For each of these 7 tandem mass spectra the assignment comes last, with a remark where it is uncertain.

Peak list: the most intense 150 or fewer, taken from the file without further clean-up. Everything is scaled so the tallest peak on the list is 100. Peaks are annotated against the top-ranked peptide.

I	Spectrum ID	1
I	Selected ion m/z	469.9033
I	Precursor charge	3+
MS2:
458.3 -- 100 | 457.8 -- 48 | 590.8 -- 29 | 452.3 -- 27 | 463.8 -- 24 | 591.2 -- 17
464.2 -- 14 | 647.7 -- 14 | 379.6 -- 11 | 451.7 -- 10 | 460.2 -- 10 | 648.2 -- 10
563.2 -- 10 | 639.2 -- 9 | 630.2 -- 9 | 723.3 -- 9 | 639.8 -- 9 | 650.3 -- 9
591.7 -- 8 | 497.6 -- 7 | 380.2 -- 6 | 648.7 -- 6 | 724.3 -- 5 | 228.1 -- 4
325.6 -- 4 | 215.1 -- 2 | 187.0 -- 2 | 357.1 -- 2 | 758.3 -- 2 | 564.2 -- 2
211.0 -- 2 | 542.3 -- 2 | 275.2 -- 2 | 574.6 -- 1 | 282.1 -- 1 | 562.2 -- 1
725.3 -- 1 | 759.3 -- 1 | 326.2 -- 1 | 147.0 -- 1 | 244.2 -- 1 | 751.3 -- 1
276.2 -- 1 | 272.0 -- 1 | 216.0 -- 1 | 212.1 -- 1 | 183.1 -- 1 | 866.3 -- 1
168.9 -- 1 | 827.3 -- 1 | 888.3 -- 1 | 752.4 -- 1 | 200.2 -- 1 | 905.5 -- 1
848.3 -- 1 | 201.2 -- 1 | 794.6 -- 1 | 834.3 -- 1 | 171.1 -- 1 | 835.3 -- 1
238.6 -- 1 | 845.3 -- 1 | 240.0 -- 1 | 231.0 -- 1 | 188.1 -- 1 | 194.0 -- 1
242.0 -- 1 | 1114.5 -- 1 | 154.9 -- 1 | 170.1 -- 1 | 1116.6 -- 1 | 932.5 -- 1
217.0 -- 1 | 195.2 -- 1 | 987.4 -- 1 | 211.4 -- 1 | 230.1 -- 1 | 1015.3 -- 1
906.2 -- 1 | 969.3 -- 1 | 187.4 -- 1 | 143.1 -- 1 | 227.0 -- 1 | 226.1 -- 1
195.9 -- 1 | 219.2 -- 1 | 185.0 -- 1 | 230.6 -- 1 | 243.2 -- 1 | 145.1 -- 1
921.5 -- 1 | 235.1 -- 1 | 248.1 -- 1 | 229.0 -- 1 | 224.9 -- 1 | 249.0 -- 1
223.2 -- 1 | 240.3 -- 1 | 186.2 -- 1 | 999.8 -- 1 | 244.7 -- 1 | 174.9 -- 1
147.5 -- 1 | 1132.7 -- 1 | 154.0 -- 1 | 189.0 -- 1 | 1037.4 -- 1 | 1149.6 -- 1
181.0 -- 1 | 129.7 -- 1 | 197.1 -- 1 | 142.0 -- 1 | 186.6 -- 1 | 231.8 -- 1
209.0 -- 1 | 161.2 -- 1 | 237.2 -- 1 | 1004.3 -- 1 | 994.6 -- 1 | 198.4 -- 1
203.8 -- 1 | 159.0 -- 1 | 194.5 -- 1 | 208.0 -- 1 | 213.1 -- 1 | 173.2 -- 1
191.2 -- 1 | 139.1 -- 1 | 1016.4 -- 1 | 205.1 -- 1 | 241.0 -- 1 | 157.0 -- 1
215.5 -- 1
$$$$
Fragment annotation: none
Peptide candidates: no peptide assigned

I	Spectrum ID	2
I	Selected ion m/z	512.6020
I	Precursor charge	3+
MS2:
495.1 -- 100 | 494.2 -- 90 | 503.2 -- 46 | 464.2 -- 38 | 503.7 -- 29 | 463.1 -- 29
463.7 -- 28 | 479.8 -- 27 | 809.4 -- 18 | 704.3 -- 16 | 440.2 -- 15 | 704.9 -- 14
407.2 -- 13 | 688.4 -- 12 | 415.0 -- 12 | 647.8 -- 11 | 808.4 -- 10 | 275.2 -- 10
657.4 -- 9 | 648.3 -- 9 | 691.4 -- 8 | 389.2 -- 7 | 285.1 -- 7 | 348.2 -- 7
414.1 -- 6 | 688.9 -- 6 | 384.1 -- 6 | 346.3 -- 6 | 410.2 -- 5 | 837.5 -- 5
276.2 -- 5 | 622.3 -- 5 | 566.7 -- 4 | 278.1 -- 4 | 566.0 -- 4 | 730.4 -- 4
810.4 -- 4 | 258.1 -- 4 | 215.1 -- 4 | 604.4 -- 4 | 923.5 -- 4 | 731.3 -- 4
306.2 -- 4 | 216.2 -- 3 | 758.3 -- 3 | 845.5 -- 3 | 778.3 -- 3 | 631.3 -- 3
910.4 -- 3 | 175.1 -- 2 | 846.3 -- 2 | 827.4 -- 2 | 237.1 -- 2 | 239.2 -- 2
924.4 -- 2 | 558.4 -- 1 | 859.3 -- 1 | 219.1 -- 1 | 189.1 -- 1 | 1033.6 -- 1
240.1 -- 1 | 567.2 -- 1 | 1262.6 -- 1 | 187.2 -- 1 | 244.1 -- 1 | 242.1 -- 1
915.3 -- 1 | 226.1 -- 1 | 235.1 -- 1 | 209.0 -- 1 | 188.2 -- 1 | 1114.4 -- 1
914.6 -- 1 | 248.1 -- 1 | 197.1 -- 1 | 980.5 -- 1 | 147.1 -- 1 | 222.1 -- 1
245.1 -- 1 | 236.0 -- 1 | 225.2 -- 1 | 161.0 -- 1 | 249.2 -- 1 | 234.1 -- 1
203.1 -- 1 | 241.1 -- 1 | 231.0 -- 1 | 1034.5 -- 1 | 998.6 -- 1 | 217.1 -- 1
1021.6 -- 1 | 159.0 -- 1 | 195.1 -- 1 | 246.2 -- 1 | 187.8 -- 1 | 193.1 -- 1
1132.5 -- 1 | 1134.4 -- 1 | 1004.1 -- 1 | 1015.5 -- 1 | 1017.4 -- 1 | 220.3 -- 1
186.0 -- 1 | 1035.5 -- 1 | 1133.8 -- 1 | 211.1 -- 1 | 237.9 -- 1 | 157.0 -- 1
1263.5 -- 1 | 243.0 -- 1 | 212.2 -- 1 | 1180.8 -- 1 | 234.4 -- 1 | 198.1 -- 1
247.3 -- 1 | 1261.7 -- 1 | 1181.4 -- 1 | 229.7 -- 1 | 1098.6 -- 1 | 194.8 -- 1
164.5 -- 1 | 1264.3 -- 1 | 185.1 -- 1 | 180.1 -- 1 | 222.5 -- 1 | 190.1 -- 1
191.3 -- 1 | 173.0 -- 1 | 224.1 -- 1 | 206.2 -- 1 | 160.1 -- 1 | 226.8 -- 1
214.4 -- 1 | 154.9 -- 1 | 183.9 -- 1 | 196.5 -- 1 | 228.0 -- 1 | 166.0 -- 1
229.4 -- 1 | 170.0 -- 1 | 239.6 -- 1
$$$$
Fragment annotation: 258.1 y2-NH3, 275.2 y2, 346.3 y6 2+, 440.2 y8 2+, 464.2 b13 3+, 503.2 y4, 566.7 b11 2+, 604.4 y5, 622.3 b12-H2O 2+, 631.3 b12 2+, 647.8 y12 2+, 657.4 b6, 691.4 y6, 704.3 y13 2+, 758.3 b7, 778.3 y7, 845.5 b8, 846.3 b8 isotope
Peptide candidates:
#1 KLNGEDTSSTVEKK: 0.99
Modifications: none; Intensity explained: 26%; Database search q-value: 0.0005; Organism: Saccharomyces cerevisiae; Residues whose order the peaks leave open: N3-D6

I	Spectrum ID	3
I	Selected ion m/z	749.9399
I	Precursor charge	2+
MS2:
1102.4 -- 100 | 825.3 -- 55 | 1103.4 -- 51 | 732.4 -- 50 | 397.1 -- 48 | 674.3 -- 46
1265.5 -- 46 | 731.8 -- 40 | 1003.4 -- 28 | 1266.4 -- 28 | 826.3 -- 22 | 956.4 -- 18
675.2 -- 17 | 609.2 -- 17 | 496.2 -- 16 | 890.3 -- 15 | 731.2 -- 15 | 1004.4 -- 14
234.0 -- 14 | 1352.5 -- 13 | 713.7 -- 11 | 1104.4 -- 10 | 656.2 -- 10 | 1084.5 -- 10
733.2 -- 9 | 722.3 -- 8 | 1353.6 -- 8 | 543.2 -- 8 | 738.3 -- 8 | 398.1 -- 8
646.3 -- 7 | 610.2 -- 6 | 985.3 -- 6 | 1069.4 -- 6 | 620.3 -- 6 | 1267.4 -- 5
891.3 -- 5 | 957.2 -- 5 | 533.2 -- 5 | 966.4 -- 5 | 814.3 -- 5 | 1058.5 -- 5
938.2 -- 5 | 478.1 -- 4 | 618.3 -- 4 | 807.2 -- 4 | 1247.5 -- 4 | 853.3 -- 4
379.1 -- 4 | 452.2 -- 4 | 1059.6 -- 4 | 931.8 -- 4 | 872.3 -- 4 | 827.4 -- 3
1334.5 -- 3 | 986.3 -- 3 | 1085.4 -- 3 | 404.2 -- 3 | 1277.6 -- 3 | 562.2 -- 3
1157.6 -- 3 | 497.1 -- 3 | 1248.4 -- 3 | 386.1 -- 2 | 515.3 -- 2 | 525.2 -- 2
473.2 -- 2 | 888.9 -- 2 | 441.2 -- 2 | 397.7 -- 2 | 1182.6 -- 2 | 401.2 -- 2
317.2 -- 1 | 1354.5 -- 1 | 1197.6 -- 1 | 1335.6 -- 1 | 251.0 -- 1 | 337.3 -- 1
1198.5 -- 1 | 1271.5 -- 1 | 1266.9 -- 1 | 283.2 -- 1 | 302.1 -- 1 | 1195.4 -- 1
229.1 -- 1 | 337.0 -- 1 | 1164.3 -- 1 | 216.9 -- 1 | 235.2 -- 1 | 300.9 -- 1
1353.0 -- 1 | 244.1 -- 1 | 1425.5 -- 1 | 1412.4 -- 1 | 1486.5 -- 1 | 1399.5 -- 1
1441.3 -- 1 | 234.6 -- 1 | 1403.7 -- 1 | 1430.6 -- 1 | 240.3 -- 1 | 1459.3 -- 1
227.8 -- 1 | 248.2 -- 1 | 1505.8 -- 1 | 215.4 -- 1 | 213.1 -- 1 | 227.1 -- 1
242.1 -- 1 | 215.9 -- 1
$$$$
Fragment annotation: 386.1 y4-H2O, 404.2 y4, 441.2 b4, 515.3 y5-H2O, 533.2 y5, 646.3 y6, 853.3 b8, 966.4 b9, 1058.5 y10, 1059.6 y10 isotope, 1157.6 y11, 1277.6 b12-H2O, 1352.5 b13
Peptide candidates:
#1 VELVAELVLESIGK: 0.90
Modifications: none; Intensity explained: 6%; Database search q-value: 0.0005; Organism: Saccharomyces cerevisiae; Residues whose order the peaks leave open: V1-L3, A5-V8, S11-G13

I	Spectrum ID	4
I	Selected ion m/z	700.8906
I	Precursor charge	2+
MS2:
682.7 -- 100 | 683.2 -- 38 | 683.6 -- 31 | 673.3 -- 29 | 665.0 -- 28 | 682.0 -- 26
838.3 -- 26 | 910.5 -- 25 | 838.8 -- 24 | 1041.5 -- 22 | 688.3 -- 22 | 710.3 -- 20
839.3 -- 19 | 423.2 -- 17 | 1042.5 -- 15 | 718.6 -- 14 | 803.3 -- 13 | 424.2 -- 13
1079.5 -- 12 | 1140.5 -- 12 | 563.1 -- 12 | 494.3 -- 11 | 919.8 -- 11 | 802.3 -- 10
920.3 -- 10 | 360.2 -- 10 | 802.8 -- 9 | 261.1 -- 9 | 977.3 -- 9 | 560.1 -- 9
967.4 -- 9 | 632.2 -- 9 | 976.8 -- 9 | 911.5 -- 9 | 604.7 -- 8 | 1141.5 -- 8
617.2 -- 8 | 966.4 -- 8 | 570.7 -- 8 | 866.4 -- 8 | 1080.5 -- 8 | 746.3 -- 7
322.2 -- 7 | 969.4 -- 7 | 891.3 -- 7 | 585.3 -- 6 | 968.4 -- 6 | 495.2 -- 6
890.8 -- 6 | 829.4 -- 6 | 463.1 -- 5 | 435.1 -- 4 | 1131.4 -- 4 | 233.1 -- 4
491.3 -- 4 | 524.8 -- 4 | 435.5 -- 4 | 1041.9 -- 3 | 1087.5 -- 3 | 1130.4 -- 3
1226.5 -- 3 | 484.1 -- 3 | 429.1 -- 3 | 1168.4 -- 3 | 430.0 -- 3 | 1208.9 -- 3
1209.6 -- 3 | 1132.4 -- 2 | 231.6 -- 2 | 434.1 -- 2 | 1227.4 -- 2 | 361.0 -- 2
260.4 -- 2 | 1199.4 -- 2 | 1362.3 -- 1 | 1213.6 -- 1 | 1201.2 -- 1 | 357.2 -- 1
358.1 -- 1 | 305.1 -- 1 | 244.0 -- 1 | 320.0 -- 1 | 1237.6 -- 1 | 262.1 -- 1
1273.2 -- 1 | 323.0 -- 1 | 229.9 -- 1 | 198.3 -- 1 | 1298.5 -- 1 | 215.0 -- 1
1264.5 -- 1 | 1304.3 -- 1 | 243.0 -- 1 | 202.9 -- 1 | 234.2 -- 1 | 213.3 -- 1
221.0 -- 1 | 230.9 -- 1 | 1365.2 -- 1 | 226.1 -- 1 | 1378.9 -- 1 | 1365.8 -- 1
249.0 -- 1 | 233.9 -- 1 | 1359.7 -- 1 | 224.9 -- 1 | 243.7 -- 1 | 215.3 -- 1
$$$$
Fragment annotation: 233.1 a2, 261.1 b2, 322.2 y2, 360.2 b3, 361.0 b3 isotope, 435.1 y3, 463.1 a4, 491.3 b4, 560.1 b5-H2O, 563.1 y4, 570.7 y9 2+, 673.3 b6-H2O, 710.3 y5, 838.3 b7, 910.5 y7, 911.5 y7 isotope, 966.4 b8, 1041.5 y8, 1079.5 b9, 1080.5 b9 isotope, 1140.5 y9, 1141.5 y9 isotope, 1209.6 b10-NH3, 1226.5 b10, 1227.4 b10 isotope
Peptide candidates:
#1 FLVMSLFQIFR: 0.99
Modifications: none; Intensity explained: 30%; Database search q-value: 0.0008; Organism: Saccharomyces cerevisiae; Residues whose order the peaks leave open: F1-L2, S5-L6

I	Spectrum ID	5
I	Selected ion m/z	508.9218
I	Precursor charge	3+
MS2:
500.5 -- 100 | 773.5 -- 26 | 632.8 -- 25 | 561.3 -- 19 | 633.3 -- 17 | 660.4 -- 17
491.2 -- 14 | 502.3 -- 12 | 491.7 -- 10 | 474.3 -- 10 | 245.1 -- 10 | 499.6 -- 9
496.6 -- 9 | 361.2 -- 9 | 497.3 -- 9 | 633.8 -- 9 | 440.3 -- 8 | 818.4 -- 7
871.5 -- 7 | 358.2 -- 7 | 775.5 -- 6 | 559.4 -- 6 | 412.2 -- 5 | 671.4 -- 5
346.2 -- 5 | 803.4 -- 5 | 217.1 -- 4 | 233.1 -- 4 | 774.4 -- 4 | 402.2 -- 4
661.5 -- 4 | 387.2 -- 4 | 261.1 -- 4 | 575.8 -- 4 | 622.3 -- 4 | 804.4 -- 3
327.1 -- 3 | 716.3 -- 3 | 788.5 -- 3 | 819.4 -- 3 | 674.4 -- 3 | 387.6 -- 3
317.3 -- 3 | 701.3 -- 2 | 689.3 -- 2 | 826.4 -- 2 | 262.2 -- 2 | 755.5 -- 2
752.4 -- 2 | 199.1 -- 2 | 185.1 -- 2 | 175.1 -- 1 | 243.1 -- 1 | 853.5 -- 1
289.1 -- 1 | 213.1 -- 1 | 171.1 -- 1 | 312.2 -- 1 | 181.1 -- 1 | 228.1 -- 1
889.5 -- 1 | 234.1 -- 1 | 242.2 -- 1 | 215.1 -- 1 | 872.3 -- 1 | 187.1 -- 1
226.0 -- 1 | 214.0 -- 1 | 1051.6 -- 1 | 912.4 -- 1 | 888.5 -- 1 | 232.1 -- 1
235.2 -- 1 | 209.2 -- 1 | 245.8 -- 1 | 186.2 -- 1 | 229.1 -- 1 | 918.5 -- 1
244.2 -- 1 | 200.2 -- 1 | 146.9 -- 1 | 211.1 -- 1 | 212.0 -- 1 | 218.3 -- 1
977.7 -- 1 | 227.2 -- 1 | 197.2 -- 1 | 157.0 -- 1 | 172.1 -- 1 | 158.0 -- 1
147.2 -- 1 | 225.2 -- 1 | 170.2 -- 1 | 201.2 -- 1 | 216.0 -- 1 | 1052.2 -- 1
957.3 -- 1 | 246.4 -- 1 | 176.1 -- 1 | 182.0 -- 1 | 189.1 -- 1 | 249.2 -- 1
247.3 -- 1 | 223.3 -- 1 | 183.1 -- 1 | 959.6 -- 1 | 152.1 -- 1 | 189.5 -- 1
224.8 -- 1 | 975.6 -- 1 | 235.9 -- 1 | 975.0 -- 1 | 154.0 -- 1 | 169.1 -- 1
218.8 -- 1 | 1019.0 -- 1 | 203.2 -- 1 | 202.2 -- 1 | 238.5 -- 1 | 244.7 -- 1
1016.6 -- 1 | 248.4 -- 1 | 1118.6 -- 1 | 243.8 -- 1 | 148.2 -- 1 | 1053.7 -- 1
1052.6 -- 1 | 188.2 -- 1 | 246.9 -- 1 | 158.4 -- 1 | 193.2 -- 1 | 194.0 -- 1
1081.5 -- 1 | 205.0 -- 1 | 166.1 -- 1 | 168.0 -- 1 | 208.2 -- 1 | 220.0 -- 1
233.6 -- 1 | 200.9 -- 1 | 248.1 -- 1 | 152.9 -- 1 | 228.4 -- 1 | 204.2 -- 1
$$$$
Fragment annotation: 233.1 a2, 261.1 b2, 358.2 b3-NH3, 361.2 y3-H2O, 387.6 y7 2+, 474.3 b4, 575.8 y10 2+, 632.8 y11 2+, 660.4 y6, 661.5 y6 isotope, 689.3 y12 2+, 755.5 y7-H2O, 773.5 y7, 774.4 y7 isotope, 871.5 y8-NH3, 872.3 y8-NH3 isotope
Peptide candidates:
#1 FLNVYDIHSGMTK: 0.99
Modifications: none; Intensity explained: 27%; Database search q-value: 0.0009; Organism: Saccharomyces cerevisiae; Residues whose order the peaks leave open: Y5-D6, H8-K13

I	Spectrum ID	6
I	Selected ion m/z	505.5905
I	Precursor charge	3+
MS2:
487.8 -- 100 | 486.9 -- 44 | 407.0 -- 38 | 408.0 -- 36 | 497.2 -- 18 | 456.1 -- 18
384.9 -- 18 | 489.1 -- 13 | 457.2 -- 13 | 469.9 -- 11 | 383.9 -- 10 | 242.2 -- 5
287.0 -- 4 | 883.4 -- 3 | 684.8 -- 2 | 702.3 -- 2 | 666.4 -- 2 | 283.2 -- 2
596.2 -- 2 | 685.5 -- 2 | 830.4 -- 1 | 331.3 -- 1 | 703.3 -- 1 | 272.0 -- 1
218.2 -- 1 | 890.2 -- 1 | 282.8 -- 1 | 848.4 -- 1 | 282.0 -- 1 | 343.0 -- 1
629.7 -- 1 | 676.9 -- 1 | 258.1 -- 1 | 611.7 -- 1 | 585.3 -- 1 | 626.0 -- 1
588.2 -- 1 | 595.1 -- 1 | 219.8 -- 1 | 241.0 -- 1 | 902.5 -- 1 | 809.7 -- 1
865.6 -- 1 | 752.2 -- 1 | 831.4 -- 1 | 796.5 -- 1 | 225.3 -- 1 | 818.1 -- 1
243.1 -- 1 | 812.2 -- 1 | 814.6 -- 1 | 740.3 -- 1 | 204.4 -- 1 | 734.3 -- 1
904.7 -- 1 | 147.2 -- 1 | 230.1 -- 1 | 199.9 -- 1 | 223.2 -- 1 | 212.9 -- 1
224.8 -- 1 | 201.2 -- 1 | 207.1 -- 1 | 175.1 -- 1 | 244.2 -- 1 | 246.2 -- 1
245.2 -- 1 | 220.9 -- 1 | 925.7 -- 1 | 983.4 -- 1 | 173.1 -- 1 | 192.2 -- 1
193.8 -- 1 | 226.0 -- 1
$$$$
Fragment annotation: 407.0 b7 2+, 456.1 y4-H2O or b8-NH3 2+, 497.2 b4-H2O, 702.3 y6, 883.4 y8-H2O
Peptide candidates:
#1 EKEQVAQNNQAQK: 0.90
Modifications: none; Intensity explained: 21%; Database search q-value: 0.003; Organism: Saccharomyces cerevisiae; Residues whose order the peaks leave open: E1-Q7, N8-K13

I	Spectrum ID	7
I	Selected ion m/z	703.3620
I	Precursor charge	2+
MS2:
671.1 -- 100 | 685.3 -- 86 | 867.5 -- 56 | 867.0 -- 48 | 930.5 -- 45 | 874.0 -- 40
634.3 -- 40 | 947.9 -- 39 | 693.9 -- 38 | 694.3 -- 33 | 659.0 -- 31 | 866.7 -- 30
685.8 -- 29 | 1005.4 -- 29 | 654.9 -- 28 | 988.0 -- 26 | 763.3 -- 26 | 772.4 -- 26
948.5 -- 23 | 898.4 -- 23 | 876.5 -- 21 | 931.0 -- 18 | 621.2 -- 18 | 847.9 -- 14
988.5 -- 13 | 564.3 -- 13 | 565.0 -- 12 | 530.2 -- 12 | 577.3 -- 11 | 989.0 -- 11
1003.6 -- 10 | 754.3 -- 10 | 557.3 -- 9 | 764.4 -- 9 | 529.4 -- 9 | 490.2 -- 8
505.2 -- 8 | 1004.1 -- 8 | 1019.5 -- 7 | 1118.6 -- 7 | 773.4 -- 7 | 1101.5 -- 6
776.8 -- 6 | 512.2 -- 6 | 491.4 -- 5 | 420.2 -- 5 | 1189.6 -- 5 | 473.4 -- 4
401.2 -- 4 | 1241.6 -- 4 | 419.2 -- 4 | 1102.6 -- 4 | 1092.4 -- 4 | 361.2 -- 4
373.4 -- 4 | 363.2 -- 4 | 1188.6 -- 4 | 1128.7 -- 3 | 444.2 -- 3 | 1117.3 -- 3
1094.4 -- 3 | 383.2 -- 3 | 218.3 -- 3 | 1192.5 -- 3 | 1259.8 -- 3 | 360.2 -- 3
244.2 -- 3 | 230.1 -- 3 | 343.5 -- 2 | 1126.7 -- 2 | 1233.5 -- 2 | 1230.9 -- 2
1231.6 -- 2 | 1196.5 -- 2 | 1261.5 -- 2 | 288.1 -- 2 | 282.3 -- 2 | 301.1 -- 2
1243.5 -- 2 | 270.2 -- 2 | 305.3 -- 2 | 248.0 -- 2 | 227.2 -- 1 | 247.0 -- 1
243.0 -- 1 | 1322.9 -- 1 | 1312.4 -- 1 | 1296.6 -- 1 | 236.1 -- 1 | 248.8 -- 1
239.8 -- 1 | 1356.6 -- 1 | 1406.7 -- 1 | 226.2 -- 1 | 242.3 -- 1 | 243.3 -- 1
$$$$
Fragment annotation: 218.3 y2, 270.2 b3-H2O, 383.2 b4-H2O, 419.2 y4, 490.2 y5, 512.2 b5-H2O, 530.2 b5, 577.3 y6, 634.3 y7, 693.9 p-H2O 2+, 754.3 b7-H2O, 763.3 y8, 764.4 y8 isotope, 772.4 b7, 773.4 b7 isotope, 876.5 y9, 898.4 b9-H2O, 988.5 y10-NH3, 1005.4 y10, 1118.6 y11, 1188.6 b12, 1241.6 b13-H2O
Peptide candidates:
#1 SSIIEIEGSANSAK: 0.99
Modifications: none; Intensity explained: 26%; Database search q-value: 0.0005; Organism: Saccharomyces cerevisiae; Residues whose order the peaks leave open: S1-I3, N11-S12, A13-K14

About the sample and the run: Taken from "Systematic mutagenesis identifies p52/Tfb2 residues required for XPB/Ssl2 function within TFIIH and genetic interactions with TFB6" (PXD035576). Sample from Saccharomyces cerevisiae. Protease used: trypsin. Run on Orbitrap Eclipse. Fragment m/z values are accurate only to about 0.5.